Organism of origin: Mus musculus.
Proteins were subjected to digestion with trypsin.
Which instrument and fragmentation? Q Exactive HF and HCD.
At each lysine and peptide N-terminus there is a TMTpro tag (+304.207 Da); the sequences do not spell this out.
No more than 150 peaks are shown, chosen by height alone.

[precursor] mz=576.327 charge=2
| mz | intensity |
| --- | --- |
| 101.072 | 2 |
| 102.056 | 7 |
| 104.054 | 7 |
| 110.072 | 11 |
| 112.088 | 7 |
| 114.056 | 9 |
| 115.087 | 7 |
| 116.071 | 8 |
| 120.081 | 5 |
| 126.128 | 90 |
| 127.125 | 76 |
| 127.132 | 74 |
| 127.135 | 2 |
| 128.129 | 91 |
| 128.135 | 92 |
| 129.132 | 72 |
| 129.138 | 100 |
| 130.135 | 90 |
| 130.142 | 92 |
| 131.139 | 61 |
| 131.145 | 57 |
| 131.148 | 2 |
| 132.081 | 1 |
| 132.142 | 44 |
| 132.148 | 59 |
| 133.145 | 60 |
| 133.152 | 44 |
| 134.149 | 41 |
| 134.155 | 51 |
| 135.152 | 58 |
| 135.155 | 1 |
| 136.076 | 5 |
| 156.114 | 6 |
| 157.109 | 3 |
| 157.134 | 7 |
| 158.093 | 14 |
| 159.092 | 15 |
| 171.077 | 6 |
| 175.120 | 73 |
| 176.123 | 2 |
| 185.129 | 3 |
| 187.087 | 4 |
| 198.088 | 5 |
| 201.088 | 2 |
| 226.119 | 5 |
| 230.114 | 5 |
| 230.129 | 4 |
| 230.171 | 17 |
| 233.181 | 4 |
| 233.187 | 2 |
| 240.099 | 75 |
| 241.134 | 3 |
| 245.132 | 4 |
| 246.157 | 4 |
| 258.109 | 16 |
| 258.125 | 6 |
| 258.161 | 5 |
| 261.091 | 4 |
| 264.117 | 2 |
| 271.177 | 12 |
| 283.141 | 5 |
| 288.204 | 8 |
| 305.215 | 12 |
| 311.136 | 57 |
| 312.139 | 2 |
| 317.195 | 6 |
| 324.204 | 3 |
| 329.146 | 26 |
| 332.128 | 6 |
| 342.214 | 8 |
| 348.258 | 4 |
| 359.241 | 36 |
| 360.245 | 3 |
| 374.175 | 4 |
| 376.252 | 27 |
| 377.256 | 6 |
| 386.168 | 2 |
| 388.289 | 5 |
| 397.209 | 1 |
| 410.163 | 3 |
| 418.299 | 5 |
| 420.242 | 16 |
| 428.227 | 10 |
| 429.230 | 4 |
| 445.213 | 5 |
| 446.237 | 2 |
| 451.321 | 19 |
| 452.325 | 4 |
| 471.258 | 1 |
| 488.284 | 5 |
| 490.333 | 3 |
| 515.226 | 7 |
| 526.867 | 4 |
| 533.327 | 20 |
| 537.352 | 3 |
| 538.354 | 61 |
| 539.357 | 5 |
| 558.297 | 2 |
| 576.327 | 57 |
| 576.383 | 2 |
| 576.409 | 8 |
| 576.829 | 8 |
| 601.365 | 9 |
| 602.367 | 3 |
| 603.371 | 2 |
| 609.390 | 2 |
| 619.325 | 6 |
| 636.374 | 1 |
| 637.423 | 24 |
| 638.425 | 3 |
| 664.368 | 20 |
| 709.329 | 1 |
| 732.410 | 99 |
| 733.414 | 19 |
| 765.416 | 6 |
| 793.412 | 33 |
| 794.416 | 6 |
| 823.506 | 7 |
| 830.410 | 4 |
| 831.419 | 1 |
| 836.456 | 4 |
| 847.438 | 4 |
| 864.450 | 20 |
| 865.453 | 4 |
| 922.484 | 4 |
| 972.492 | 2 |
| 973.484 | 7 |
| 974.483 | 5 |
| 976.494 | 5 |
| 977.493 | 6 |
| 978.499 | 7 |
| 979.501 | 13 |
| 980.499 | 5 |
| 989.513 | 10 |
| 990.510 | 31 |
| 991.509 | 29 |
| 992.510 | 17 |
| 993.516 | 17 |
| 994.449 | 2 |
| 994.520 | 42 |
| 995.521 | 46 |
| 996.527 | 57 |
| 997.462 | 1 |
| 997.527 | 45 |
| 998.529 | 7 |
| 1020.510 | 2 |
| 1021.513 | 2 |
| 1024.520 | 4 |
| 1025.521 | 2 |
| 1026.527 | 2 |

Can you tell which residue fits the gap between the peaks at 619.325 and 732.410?
The two peaks differ by 113.085; this matches leucine or isoleucine (L/I), residue mass 113.084.

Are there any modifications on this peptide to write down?
No modifications to list.

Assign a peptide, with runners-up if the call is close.
DLMEAIR [high, 99%]

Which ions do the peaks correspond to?
102.056 → imm E
104.054 → imm M
112.088 → imm R-17
126.128 → reporter
127.125 → reporter
127.132 → reporter
127.135 → reporter
128.129 → reporter
128.135 → reporter
129.132 → reporter
129.138 → reporter
130.135 → reporter
130.142 → reporter
131.139 → reporter
131.145 → reporter
131.148 → reporter
132.142 → reporter
132.148 → reporter
133.145 → reporter
133.152 → reporter
134.149 → reporter
134.155 → reporter
135.152 → reporter
135.155 → reporter
157.109 → y1-18
158.093 → y1-17
175.120 → y1
176.123 → y1 13C
271.177 → y2-17
288.204 → y2
305.215 → intact tag
332.128 → internal-MEA
342.214 → y3-17
359.241 → y3
360.245 → y3 13C
374.175 → internal-LME
420.242 → b1
445.213 → internal-LMEA
471.258 → y4-17
488.284 → y4
533.327 → b2
576.327 → parent(2+)
576.829 → parent(2+) 13C
619.325 → y5
636.374 → a3
664.368 → b3
732.410 → y6
733.414 → y6 13C
765.416 → a4
793.412 → b4
794.416 → b4 13C
836.456 → a5
864.450 → b5
865.453 → b5 13C

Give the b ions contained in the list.
b1, b2, b3, b4 and b5.